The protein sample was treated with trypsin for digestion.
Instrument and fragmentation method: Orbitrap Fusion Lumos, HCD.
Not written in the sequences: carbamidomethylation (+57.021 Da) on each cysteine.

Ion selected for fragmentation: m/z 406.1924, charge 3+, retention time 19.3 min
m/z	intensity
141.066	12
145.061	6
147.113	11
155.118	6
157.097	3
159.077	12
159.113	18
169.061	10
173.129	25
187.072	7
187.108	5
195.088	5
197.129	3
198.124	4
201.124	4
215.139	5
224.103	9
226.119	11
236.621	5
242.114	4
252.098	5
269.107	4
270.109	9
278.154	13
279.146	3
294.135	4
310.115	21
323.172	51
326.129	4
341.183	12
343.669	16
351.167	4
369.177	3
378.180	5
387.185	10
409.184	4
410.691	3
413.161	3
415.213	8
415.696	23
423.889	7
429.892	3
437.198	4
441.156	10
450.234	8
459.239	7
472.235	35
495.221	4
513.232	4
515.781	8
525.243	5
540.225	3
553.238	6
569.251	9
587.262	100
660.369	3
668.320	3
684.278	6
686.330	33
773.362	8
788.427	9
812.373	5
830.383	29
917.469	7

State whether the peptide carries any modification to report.
Nope.

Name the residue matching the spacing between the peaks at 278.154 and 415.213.
Subtraction gives 137.059, which matches the residue mass of histidine (H) (137.059).

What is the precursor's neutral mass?
1215.555 Da, the result of (m/z minus 1.00728) times 3.

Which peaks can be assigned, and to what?
  147.11 y1
  278.15 y2
  415.21 y3
  472.24 y4
  236.62 y4++
  587.26 y5
  294.14 y5++
  686.33 y6
  343.67 y6++
  773.36 y7
  830.38 y8
  415.70 y8++
  187.07 b2
  387.19 b4
  569.25 y5-H2O
  668.32 y6-H2O
  378.18 y7-H2O++
  812.37 y8-H2O
  169.06 b2-H2O
  270.11 b3-H2O
  369.18 b4-H2O
  513.23 b6-H2O
  159.08 a2
  145.06 GS internal
  157.10 VG internal
  159.11 SV-CO internal
  173.13 TV-CO internal
  187.11 SV internal
  195.09 GH internal
  201.12 TV internal
  269.11 HM internal
  310.12 DGH internal
  326.13 GHM internal
  409.18 VDGH internal
  441.16 DGHM internal

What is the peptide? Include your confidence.
1. EGTVGSVDGHMK: almost certain, 99%